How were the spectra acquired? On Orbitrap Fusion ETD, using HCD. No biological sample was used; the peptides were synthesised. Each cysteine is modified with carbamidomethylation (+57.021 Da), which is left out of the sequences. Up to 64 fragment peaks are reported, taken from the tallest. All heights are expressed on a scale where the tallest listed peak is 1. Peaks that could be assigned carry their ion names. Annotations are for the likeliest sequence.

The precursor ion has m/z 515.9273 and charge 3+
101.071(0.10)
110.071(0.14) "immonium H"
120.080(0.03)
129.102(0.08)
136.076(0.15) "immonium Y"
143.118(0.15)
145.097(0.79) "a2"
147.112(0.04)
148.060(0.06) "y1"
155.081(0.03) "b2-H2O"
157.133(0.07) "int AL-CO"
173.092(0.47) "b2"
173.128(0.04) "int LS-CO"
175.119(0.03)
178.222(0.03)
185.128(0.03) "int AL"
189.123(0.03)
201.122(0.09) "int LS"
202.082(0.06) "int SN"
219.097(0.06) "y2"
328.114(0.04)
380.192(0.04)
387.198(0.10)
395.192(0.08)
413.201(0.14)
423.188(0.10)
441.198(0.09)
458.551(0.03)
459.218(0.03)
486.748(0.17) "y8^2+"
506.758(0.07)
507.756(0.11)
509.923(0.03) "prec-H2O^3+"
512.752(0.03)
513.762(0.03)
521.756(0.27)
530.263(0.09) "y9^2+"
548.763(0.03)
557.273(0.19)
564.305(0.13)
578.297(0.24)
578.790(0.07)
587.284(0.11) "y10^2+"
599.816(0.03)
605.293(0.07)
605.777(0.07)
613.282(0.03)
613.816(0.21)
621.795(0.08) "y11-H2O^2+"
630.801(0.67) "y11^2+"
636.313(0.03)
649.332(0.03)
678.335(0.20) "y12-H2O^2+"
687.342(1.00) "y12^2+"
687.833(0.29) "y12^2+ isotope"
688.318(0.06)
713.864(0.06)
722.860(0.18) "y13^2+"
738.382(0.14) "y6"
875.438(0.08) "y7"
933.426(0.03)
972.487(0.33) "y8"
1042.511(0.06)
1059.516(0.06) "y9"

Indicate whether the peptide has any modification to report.
The answer is no.

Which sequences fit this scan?
1. TALSNSPHSRYLAE (very strong)

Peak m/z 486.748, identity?
That peak, m/z 486.748, is y8^2+: the last 8 residues (PHSRYLAE), charge 2+.